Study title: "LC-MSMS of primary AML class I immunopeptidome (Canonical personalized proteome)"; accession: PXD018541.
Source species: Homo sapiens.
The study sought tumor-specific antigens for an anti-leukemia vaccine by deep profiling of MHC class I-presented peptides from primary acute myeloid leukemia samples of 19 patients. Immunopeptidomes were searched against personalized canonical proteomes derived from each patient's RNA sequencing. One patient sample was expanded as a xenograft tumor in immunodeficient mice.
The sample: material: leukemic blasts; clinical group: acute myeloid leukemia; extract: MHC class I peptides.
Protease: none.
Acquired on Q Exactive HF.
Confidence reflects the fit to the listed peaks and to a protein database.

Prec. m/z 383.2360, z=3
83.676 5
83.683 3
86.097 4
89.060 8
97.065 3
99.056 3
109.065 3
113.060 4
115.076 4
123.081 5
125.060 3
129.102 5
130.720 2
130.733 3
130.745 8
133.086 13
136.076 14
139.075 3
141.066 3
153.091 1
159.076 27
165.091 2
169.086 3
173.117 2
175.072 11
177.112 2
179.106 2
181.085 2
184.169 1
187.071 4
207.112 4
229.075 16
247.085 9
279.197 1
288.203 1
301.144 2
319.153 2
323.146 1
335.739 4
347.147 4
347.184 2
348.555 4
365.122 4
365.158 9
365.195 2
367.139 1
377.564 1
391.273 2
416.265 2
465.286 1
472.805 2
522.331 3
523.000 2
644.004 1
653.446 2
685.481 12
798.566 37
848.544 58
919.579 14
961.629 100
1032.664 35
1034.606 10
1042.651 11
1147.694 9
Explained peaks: imm. L/I (86.10), imm. Y (136.08), a2 (159.08), b2 (187.07), y4^2 (279.20), y2 (288.20), y5^2 (335.74), parent-NH3^3 (377.56), y6-NH3^2 (391.27), y7-NH3^2 (472.81), y5-NH3 (653.45), y6 (798.57), y7 (961.63), y8 (1032.66), parent (1147.69)
Candidate sequences:
1) DAYKIRIRI (98%)
Molecular formula: C52H90N16O13 | Monoisotopic mass: 1146.6873 Da | Error: -1.0 ppm | Explained intensity: 47% | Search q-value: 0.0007 | Source protein: GTP-binding protein Rit1 (RIT1, Q92963) | Protein's organism: Homo sapiens | Residues the ladder does not order: R6-I7, R8-I9